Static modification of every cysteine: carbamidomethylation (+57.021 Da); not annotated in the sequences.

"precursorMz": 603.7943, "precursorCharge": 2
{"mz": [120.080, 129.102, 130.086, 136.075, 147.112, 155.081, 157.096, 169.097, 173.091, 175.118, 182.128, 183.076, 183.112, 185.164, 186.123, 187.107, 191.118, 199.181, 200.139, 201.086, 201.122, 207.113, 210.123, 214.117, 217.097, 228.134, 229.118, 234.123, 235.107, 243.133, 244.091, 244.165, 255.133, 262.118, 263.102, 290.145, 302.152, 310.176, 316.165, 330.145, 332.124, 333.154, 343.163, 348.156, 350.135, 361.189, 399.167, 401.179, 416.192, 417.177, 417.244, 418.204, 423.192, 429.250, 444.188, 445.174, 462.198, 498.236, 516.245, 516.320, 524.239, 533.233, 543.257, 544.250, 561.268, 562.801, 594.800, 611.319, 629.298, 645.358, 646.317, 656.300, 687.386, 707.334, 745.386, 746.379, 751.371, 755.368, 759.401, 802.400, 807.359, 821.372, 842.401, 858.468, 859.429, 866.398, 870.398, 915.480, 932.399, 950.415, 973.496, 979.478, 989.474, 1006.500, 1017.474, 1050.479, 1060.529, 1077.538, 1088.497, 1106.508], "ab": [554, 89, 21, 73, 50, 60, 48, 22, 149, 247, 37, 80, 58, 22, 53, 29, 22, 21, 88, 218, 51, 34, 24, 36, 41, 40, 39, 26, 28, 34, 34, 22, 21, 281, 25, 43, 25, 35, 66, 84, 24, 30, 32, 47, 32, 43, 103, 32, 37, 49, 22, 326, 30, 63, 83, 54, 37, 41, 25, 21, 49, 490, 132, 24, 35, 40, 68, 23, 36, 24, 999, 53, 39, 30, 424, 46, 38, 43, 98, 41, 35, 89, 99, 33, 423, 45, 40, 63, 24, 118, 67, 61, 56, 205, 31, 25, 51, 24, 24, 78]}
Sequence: EAFNVIDQDR (99%)
Modified residues: none; Theoretical neutral mass: 1205.5677 Da; Precursor mass error: +5.3 ppm; Matched intensity: 65%; Bond coverage: 9 of 9; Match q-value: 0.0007
Explained peaks:
646.32 y5
120.08 immonium F
533.23 y4
745.39 y6
859.43 y7
418.20 y3
262.12 int. FN
175.12 y1
201.09 b2
1006.50 y8
173.09 a2
543.26 b5-H2O
842.40 y7-NH3
330.15 b3-H2O
444.19 b4-H2O
183.08 b2-H2O
989.47 y8-NH3
445.17 b4-NH3
186.12 int. NV-CO
201.12 int. ID-CO
348.16 b3
290.15 y2
361.19 int. FNV
229.12 int. ID
462.20 b4
214.12 int. NV
629.30 y5-NH3
561.27 b5
244.09 int. DQ
401.18 y3-NH3
333.15 int. AFN
234.12 int. FN-CO
1077.54 y9
Likely also present: FSDVNEVIER [z=2] - b2 235.11, b3 350.14, y3 417.24, y5 645.36, y6 759.40, y7 858.47, y8 973.50, y9 1060.53

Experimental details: Metaproteomic survey of the coral holobiont in nine reef-building coral species sampled as apparently healthy colonies or colonies with Stony Coral Tissue Loss Disease (SCTLD), to find molecular traits of disease progression shared across species. The runs here cover six species. Peptides were produced with trypsin as the protease. Instrument | Orbitrap Fusion Lumos.